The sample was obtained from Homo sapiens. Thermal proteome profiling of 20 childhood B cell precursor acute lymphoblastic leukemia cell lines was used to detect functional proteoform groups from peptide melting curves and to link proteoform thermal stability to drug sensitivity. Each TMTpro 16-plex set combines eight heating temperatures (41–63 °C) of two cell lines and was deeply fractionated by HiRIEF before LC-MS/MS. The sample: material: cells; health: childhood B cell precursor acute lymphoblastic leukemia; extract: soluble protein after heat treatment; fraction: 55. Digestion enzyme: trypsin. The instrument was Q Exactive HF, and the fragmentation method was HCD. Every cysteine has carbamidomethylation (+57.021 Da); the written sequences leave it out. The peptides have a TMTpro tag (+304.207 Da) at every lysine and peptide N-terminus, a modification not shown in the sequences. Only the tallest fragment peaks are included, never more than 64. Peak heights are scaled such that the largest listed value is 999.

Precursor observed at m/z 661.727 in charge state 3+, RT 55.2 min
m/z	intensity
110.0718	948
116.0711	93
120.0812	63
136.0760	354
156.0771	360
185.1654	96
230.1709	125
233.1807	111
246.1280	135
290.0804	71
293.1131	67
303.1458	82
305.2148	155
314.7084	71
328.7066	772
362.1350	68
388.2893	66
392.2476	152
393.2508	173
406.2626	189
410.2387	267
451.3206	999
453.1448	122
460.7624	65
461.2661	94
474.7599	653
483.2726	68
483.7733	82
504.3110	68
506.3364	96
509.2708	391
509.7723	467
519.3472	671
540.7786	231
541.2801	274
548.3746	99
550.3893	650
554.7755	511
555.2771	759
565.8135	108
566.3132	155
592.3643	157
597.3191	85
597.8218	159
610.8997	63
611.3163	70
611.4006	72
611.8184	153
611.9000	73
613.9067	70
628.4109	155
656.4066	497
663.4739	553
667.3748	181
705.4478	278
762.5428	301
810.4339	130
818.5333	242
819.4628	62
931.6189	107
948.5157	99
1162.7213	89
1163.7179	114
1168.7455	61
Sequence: TLHYECIVLVK - very high, 99%
Intensity explained: 55% | Source protein: ADP-sugar pyrophosphatase (NUDT5, Q9UKK9) | Location: 71-81 | Order not shown by the fragments: none
Ion assignments: H immonium 110.0718, Y immonium 136.0760, internal EC 290.0804, internal YE 293.1131, whole tag 305.2148, b3^2 328.7066, b1 406.2626, b4^2 410.2387, y1 451.3206, internal YEC 453.1448, b5^2 474.7599, b2 519.3472, y2 550.3893, b6^2 554.7755, b7^2 611.3163, a3 628.4109, b3 656.4066, y3 663.4739, y4 762.5428, b4 819.4628, b5 948.5157